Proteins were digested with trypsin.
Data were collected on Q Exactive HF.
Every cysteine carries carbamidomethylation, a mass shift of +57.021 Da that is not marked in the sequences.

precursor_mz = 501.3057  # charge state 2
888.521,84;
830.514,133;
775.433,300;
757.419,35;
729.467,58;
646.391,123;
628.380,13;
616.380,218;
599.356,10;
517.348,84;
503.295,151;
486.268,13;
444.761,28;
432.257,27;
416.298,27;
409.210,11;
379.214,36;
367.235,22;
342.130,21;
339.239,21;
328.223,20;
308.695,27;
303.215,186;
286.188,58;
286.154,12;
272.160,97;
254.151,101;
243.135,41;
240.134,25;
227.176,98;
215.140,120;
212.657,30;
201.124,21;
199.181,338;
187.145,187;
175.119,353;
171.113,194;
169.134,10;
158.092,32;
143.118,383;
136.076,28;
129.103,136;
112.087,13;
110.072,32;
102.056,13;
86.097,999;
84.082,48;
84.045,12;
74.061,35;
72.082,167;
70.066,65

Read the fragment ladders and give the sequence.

For the precursor at m/z 501.3057 in charge state 2+, the neutral mass is 1000.597 Da.

From the C-terminus, the y series, with water plus one proton (19.018) as its origin:
y1 175.119: +156.101 = R
y2 303.215: +128.096 = K
y3 416.298: +113.083 = L/I
y4 517.348: +101.050 = T
y5 646.391: +129.043 = E
y6 775.433: +129.042 = E
y7 888.521: +113.088 = L/I
MH+ - last y ion: 113.08 = L/I

The peptide assignment is ILEETIKR, for which the calculated mass is 1000.592 Da. These steps cannot tell L from I.

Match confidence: 99%
Ions assigned:
T immonium	74.061
E-H2O immonium	84.045
K-NH3 immonium	84.082
L/I immonium	86.097
E immonium	102.056
R-NH3 immonium	112.087
y1-NH3	158.092
y1	175.119
internal TI-CO	187.145
a2	199.181
internal TI	215.140
b2	227.176
internal LE	243.135
y2-NH3	286.188
y2	303.215
a3	328.223
y6-H2O 2+	379.214
y3	416.298
y7 2+	444.761
y4	517.348
y5-H2O	628.380
y5	646.391
y6-H2O	757.419
y6	775.433
y7	888.521
Apparently also in the isolation window: AVTLIAEKR, 2+, precursor 500.81. Ions: b2 171.113, b3 272.160, y3 432.257, y4 503.295, y5 616.380, y6 729.467, y7 830.514